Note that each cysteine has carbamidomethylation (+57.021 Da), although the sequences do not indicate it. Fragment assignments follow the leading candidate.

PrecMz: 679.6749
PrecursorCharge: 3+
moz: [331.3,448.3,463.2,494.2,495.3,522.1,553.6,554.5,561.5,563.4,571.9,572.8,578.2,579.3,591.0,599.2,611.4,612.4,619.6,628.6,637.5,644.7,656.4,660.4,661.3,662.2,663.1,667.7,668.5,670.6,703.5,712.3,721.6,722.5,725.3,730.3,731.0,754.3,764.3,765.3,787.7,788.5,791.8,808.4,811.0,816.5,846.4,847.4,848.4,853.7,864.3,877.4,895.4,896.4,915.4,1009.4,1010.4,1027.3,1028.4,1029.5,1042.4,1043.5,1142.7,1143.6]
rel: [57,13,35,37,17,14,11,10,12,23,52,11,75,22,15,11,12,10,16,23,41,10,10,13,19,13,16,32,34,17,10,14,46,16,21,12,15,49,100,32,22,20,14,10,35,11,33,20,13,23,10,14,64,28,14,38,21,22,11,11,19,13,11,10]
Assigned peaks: y3 +CQR 463.2; y4 +D 578.2; y6 +SV 764.3; y7 +M 895.4; y7^2+ 448.3; y10^2+ +VNL 611.4; y11^2+ +I 667.7; b7 703.5; b8 +I 816.5; b9 +V 915.4; b10 +N 1029.5; b11 +L 1142.7; b11^2+ 571.9; b12^2+ +M 637.5; b14^2+ +SV 730.3; y7-H2O 877.4; b12-H2O^2+ 628.6; b14-H2O^2+ 721.6; y4 isotope 579.3; y6 isotope 765.3; y7 isotope 896.4; b11 isotope 1143.6
Candidate peptides:
* KTSTVGEIVNLMSVDCQR, good, 90%
Mods: only the fixed ones
Theoretical neutral mass: 2036.0031 Da
Precursor mass error: -0.1 ppm
Intensity explained: 45%
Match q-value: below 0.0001
Measured neutral mass: 2036.003 Da

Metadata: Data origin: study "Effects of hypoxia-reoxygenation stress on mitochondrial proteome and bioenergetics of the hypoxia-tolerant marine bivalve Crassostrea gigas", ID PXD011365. Sampled organism(s): Magallana gigas. Recorded for this sample: material: gill mitochondria; extract: phosphoprotein-enriched mitochondrial proteins. Proteins were cut into peptides with trypsin. Fragment masses are of low resolution, good to about 0.5 m/z.